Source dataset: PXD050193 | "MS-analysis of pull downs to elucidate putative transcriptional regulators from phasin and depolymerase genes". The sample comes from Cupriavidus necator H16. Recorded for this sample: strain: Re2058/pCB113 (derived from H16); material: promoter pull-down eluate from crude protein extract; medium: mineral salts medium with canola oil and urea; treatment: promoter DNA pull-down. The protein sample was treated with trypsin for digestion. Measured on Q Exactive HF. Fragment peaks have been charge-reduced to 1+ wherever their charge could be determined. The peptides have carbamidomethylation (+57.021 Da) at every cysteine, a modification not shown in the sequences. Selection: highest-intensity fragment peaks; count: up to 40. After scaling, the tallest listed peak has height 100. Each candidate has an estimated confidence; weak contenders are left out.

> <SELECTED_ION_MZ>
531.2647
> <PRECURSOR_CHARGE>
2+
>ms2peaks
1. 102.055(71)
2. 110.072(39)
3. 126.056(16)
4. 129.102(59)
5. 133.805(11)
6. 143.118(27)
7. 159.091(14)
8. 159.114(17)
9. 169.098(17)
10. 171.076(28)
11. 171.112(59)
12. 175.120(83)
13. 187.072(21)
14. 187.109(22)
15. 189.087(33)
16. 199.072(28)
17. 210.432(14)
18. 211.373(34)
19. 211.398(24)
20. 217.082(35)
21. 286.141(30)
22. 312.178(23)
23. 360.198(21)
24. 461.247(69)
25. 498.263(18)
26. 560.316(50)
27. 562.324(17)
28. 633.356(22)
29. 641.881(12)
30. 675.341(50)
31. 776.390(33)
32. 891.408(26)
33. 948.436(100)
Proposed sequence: LGDTDVTNAR - 0.99
Calculated mass: 1060.5149 Da
Source protein: Probable periplasmic serine endoprotease DegP-like (H16_A2560, Q0K8M8)
Protein's organism: Cupriavidus necator
Neutral mass: 1060.515 Da
Fragment matches: y1 175.120 | y3 360.198 | y4 461.247 | y5 560.316 | y6 675.341 | y7 776.390 | y8 891.408 | y9 948.436 | b2 171.112 | b3 286.141 | a2 143.118 | int(DT-CO) 189.087 | int(DT-H2O) 199.072 | int(DT) 217.082